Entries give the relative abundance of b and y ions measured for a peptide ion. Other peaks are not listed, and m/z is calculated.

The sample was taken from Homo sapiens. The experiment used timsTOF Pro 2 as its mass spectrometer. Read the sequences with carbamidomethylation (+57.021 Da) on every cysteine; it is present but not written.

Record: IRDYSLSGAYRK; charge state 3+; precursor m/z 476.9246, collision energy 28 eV
269.161 15 y4²⁺
297.672 20 y5²⁺
341.188 15 y6²⁺
385.219 20 b3
397.730 28 y7²⁺
418.219 22 b7²⁺
466.277 6 y3
537.314 17 y4
548.283 31 b4
594.336 36 y5
635.315 30 b5
681.368 100 y6
748.399 16 b6
794.452 15 y7
835.431 8 b7
881.484 19 y8
892.452 11 b8

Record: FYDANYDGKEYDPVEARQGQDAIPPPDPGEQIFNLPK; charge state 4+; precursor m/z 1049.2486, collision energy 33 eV
430.255 34 y7²⁺
571.814 39 y10²⁺
618.361 25 y5
677.854 24 y12²⁺
726.380 35 y13²⁺
731.445 18 y6
774.309 11 b6
774.906 100 y14²⁺
1142.620 9 y10
1231.530 7 b21²⁺
1267.049 3 b22²⁺
1323.591 31 b23²⁺
1526.683 26 b27²⁺
1548.806 16 y14

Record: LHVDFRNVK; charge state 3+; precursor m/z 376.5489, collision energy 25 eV
251.150 64 b2
332.200 95 y5²⁺
350.219 58 b3
360.224 60 y3
439.248 78 y7²⁺
441.733 61 b7²⁺
465.246 65 b4
491.267 6 b8²⁺
507.778 100 y8²⁺
516.325 60 y4
663.394 52 y5
778.421 54 y6
877.489 46 y7
882.458 26 b7

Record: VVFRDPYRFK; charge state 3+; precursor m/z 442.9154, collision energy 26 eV
225.645 14 y3²⁺
294.181 5 y2
355.703 31 y5²⁺
413.216 9 y6²⁺
450.282 6 y3
491.267 10 y7²⁺
502.314 3 b4
517.283 8 b8²⁺
564.801 60 y8²⁺
590.817 11 b9²⁺
613.346 22 y4
614.335 100 y9²⁺
617.341 35 b5
710.398 34 y5
714.393 5 b6
825.425 10 y6

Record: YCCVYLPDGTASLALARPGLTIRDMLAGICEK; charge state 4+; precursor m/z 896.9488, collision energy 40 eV
324.101 50 b2
484.132 33 b3
583.200 99 b4
746.264 100 b5
790.413 77 y7
859.348 42 b6
1043.069 81 y19²⁺
1143.127 55 y21²⁺
1178.646 47 y22²⁺
1257.680 66 y24²⁺
1315.194 61 y25²⁺
1363.720 25 y26²⁺
1519.797 8 y13

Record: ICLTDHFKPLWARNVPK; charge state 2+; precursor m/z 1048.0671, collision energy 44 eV
457.277 100 y4
1015.503 65 b8
1080.631 100 y9
1225.640 68 b10
1492.854 26 y12

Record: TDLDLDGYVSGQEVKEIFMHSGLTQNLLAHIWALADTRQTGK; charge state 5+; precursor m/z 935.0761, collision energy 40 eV
330.166 55 b3
345.698 75 y6²⁺
445.193 100 b4
495.272 46 y9²⁺
558.277 78 b5
673.304 48 b6
680.373 55 y12²⁺
690.389 26 y6
748.902 59 y13²⁺
805.416 32 y7
840.963 55 y15²⁺
876.453 20 y8
893.389 26 b8
992.457 24 b9
1018.555 59 y18²⁺
1060.575 35 y10
1069.079 57 y19²⁺
1139.538 16 b20²⁺
1154.132 31 y21²⁺
1183.054 46 b21²⁺
1197.648 39 y22²⁺
1246.654 11 y11